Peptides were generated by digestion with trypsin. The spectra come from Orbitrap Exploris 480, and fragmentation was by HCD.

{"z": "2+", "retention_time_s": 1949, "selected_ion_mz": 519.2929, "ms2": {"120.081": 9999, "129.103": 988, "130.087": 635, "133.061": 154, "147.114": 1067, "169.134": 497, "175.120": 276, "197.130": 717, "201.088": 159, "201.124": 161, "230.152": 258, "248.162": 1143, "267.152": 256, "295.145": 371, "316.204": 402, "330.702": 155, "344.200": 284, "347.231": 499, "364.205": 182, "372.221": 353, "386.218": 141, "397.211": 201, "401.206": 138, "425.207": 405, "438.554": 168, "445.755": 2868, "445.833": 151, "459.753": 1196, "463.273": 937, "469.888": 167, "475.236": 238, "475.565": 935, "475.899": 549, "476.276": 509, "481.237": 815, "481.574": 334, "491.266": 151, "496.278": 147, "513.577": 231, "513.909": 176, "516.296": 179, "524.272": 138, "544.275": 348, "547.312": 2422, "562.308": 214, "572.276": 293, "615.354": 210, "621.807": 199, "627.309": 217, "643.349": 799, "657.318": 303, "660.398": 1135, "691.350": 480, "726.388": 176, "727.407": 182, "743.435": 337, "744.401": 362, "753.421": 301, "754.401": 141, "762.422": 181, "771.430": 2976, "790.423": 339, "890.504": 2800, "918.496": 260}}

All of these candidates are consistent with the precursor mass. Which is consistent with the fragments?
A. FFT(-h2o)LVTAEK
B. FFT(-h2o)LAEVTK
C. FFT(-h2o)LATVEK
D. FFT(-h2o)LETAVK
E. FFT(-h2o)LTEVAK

B
Matched b and y ions stand at 11 for A, 16 for B, 13 for C, 10 for D and 10 for E.

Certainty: 90%
Interpreted peaks:
y1: 147.114
y2: 248.162
y3: 347.231
y4: 476.276
y5: 547.312
y6: 660.398
y6^2: 330.702
y7: 743.435
y7^2: 372.221
y8: 890.504
y8^2: 445.755
b2: 295.145
b4: 491.266
b5: 562.308
b6: 691.350
b7: 790.423
y1-18: 129.103
y1-17: 130.087
y2-18: 230.152
a2: 267.152
a4: 463.273
a7: 762.422
internal T(-h2o)L-28: 169.134
internal T(-h2o)L: 197.130
internal AE: 201.088
internal VT: 201.124
internal FT(-h2o)L: 344.200
internal T(-h2o)LAE: 397.211
internal AEVT: 401.206
F immonium: 120.081